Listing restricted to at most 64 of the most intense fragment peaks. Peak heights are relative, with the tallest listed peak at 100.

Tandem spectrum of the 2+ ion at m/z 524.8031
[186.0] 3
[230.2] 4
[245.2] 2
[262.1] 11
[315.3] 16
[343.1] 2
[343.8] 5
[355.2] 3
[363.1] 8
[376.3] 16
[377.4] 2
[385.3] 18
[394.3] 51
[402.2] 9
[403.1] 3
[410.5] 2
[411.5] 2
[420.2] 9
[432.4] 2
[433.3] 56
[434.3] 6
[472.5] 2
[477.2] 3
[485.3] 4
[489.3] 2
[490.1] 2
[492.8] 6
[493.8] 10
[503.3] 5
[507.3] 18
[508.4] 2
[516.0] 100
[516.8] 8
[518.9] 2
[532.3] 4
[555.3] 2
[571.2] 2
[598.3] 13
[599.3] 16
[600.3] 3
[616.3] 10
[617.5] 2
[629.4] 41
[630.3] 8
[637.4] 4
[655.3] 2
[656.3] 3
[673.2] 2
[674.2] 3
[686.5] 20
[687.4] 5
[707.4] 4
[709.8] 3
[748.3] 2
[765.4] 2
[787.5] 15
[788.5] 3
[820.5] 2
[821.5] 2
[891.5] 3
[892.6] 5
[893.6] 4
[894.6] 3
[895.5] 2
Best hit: FNTGPVGK(+229.16) 0.99
PTMs: a TMT 6/10/11-plex tag on K8
Mass error: +0.1 ppm
Backbone bonds with an ion: 6 of 7
Taxon: Homo sapiens
Precursor neutral mass: 1047.592 Da
Fragment annotation: 262.1 -> b2, 315.3 -> y4^2, 343.8 -> y5^2, 363.1 -> b3, 376.3 -> y1, 377.4 -> y1 M+1, 385.3 -> y6-18^2, 394.3 -> y6^2, 402.2 -> b4-18, 420.2 -> b4, 433.3 -> y2, 434.3 -> y2 M+1, 516.0 -> prec-18^2, 532.3 -> y3, 598.3 -> b6-18, 599.3 -> b6-17, 600.3 -> b6-17 M+1, 616.3 -> b6, 617.5 -> b6 M+1, 629.4 -> y4, 630.3 -> y4 M+1, 655.3 -> b7-18, 656.3 -> b7-17, 686.5 -> y5, 687.4 -> y5 M+1, 787.5 -> y6, 788.5 -> y6 M+1

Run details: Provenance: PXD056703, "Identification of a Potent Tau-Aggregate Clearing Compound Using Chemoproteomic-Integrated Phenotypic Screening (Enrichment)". Biological source: Homo sapiens. Sample conditions: strain: SH-SY5Y; material: cell lysate; extract: streptavidin enrichment of probe-labelled proteins. The peptides come from proteins digested with trypsin. These are CID spectra acquired on Orbitrap Fusion Lumos. Expect fragment mass errors of up to 0.5 m/z.